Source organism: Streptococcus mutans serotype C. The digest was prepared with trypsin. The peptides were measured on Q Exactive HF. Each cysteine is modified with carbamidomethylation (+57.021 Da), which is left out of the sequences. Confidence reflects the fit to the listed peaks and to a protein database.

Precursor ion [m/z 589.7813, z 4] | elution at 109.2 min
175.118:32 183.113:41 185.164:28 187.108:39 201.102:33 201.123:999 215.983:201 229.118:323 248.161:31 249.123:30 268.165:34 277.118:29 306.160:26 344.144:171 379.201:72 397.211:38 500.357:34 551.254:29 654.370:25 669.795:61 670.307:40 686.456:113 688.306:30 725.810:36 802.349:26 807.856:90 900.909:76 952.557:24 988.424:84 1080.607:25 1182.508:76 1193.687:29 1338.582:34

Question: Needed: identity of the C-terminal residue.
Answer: K (lysine).

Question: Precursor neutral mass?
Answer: Using (m/z − 1.00728) × 4, the mass is 2355.096 Da.

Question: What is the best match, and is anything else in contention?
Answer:
1) DIDLVSVFEGVGHWNHGDMTK | 99%

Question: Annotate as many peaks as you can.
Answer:
| m/z | ion |
|---|---|
| 248.161 | y2 |
| 379.201 | y3 |
| 551.254 | y5 |
| 688.306 | y6 |
| 802.349 | y7 |
| 988.424 | y8 |
| 1182.508 | y10 |
| 1338.582 | y12 |
| 669.795 | y12(2+) |
| 807.856 | y14(2+) |
| 900.909 | y16(2+) |
| 229.118 | b2 |
| 344.144 | b3 |
| 725.810 | y13-NH3(2+) |
| 201.123 | a2 |
| 187.108 | VS internal |
| 249.123 | FE-CO internal |
| 277.118 | FE internal |

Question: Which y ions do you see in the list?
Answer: y2, y3, y5, y6, y7, y8, y10, y12, y14 and y16.

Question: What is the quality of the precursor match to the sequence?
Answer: Theory gives m/z 589.7811; the error is then +0.3 ppm.

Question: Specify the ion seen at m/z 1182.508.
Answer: You are looking at y10 at m/z 1182.508, which corresponds to the last 10 residues (GHWNHGDMTK), charge 1+.